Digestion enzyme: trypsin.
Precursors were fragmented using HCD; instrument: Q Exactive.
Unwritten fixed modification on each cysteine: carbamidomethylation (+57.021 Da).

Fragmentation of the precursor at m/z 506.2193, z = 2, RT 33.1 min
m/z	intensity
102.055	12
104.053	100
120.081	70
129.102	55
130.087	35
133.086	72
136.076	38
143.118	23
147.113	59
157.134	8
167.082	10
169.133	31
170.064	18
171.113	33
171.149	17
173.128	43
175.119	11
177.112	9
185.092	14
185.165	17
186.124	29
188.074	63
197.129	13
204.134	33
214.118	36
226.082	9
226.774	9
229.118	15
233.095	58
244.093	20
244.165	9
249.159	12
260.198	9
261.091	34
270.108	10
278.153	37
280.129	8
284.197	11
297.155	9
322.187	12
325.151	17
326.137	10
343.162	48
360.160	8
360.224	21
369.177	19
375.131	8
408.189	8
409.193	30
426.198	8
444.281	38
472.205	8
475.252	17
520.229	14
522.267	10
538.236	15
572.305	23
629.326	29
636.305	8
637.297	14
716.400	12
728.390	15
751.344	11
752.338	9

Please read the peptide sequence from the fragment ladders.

The uncharged mass of the precursor at m/z 506.2193 (2+) is 1010.424 Da.

y series, C-terminal residue first, counted from water plus a proton (19.018):
y1 147.113: +128.095 = K
y2 278.153: +131.040 = M
y3 409.193: +131.040 = M
y4 538.236: +129.043 = E
y5 637.297: +99.061 = V
y6 751.344: +114.047 = N
Gap from the last y ion to MH+: 260.09 = tentatively E + M, order unknown

b ladder from the N-terminus, baseline proton = 1.007:
b2 261.091: +260.084 = tentatively E + M, order unknown
b3 375.131: +114.040 = N

Partial sequence: [260.084 Da]NVEMMK.

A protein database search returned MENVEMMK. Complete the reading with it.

Gap 260.084 -> ME (260.083)
Calculated mass 1010.424 Da; observed 1010.424 Da.

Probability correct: 0.99
Assignments:
imm(M)	104.053
y1	147.113
a2	233.095
y1-H2O	129.102
int ENV	343.162
y2	278.153
y1-NH3	130.087
b2	261.091
y3	409.193
int ENV-H2O	325.151
y4	538.236
y5	637.297
y4-H2O	520.229
imm(E)	102.055
y6	751.344
b3	375.131
int VEM	360.160
int ENVE	472.205